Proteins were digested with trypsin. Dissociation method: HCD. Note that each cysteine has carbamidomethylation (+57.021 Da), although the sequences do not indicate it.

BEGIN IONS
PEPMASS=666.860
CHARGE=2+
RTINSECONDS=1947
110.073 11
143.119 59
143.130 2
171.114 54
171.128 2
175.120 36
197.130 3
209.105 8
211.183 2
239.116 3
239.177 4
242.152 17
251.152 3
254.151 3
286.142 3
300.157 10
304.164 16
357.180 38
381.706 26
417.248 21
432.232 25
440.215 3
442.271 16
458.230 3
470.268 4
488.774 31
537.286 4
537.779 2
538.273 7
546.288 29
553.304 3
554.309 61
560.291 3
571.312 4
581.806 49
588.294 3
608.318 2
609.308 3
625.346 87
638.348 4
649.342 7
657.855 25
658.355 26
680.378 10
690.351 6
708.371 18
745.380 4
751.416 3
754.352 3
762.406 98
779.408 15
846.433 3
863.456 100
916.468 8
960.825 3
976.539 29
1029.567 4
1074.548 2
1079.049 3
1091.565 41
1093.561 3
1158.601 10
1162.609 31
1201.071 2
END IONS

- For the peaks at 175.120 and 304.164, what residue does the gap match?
  The gap is 129.044, which matches glutamate (E), residue mass 129.043.

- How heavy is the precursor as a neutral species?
  1331.705 Da. Working: subtract the proton mass 1.00728 from the m/z, then multiply by 2.

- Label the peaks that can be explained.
  immonium H 110.073
a2 143.119
b2 171.114
y1 175.120
HA internal 209.105
TH internal 239.116
b3 242.152
HL internal 251.152
LAN[Deamidated] internal 300.157
y2 304.164
b4 357.180
y6 2+ 381.706
y3 417.248
y7 2+ 432.232
a5 442.271
b5 470.268
y8 2+ 488.774
y4-NH3 537.286
y9-NH3 2+ 537.779
y9 2+ 546.288
b6-H2O 553.304
y4 554.309
b6 571.312
y10 2+ 581.806
y5-NH3 608.318
y5 625.346
y11 2+ 638.348
prec-H2O 2+ 657.855
prec-H2O 2+ iso1 658.355
a7 680.378
b7 708.371
y6-NH3 745.380
a8 751.416
y6 762.406
b8 779.408
y7-NH3 846.433
y7 863.456
b9 916.468
y8 976.539
y9-NH3 1074.548
y9 1091.565
b11 1158.601
y10 1162.609

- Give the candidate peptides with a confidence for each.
  GLAN[Deamidated]LTHAHLER - 0.99

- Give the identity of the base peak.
  m/z 863.456: y7, the last 7 residues (THAHLER), charge 1+.

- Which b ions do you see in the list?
  b2, b3, b4, b5, b6, b7, b8, b9 and b11.

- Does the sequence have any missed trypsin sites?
  There are none.